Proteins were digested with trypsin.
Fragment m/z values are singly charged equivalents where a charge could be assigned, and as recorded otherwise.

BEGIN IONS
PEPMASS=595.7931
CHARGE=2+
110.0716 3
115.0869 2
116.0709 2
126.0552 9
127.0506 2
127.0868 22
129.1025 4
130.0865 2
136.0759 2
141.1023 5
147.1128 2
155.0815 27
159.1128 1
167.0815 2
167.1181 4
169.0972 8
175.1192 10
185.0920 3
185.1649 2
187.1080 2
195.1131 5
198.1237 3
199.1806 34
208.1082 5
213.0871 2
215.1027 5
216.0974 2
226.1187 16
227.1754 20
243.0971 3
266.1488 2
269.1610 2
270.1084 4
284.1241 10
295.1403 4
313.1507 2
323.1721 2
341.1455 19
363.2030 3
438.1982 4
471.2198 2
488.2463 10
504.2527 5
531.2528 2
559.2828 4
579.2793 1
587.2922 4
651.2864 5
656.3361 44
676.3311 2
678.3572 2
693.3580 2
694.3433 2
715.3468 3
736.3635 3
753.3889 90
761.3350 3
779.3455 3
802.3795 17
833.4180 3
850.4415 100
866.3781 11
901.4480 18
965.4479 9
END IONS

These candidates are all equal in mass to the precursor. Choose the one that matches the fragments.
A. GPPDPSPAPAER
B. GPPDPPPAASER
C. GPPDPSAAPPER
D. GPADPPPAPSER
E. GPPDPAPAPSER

The answer is D, GPADPPPAPSER. Matching the b and y ions to the spectrum gives 2 for A, 2 for B, 2 for C, 10 for D and 5 for E.

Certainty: 99%
Identified fragments:
m/z 850.4415: y8+
m/z 753.3889: y7+
m/z 656.3361: y6+
m/z 155.0815: b2+
m/z 127.0868: a2+
m/z 341.1455: b4+
m/z 226.1187: b3+
m/z 175.1192: y1+
m/z 488.2463: y4+
m/z 284.1241: int(PAD)
m/z 169.0972: int(PA)
m/z 208.1082: b3-H2O+
m/z 195.1131: int(PP)
m/z 141.1023: int(PA-CO)
m/z 438.1982: b5+
m/z 559.2828: y5+
m/z 167.1181: int(PP-CO)
m/z 833.4180: y8-NH3+
m/z 185.0920: int(PS)
m/z 736.3635: y7-NH3+
m/z 198.1237: a3+
m/z 363.2030: int(PPPA)
m/z 266.1488: int(PPA)
m/z 213.0871: int(DP)
m/z 471.2198: y4-NH3+
m/z 313.1507: a4+
m/z 167.0815: int(PS-H2O)
m/z 579.2793: int(PPAPSE)